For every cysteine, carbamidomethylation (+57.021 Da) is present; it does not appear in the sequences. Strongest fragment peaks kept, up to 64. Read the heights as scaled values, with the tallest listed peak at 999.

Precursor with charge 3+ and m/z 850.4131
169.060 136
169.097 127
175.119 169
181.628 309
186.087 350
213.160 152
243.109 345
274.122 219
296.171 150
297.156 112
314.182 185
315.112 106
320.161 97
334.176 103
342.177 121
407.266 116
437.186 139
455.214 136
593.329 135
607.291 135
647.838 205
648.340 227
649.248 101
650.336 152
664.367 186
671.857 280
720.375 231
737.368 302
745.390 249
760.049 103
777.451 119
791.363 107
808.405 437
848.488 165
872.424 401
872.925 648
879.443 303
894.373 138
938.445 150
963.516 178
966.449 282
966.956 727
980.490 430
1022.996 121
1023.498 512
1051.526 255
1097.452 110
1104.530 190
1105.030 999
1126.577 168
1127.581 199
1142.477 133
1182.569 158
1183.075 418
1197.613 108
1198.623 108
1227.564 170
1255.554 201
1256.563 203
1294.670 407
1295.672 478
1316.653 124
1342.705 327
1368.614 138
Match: none found

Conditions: Source species: Cricetulus griseus. Conditions of this sample: strain: CHO-K1GS (non-antibody producing); material: cell pellet; medium: CD FortiCHO with 4 mM L-glutamine; treatment: cycloheximide before harvest; dose: 100 µg/ml for 5 min; time: 96 h (exponential phase). Peptides were generated by digestion with trypsin. Which instrument and fragmentation? Orbitrap Eclipse and HCD.